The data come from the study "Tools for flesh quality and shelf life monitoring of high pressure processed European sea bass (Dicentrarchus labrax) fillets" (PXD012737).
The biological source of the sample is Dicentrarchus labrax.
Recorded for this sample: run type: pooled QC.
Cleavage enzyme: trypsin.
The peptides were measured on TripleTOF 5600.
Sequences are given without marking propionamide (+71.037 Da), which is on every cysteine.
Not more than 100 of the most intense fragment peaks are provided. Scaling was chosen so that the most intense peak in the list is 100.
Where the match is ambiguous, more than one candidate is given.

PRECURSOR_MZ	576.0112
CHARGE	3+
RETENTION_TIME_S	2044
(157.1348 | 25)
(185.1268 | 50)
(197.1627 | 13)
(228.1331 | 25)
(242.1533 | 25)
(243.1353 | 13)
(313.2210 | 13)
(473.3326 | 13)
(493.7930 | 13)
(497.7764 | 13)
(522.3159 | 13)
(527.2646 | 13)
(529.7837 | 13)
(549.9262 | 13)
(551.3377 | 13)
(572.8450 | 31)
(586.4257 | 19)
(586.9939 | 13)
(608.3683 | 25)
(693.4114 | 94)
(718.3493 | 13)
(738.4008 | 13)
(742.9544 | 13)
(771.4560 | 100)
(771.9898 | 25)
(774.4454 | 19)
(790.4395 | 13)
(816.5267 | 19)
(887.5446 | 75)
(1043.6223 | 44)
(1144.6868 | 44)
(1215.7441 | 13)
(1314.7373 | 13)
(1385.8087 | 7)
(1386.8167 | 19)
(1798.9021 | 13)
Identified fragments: a2 at 157.13 | b2 at 185.13 | b3 at 242.15 | int EI at 243.14 | y4 at 473.33 | y10^2 at 522.32 | y11^2 at 572.85 | y12^2 at 608.37 | y14^2 at 693.41 | y15^2 at 742.95 | y16^2 at 771.46 | y8 at 887.54 | y10 at 1043.62 | y11 at 1144.69 | y14 at 1385.81
Assignment: AIGVAVATGVATEIGKIR - 0.90
Mods: none
Elemental formula: C76H136N22O23
Monoisotopic mass: 1725.0149 Da
Cleavages seen: 8 of 17
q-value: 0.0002
Residues whose order the peaks leave open: A1-I2, A5-V6, G9-V10, A11-I14, G15-R18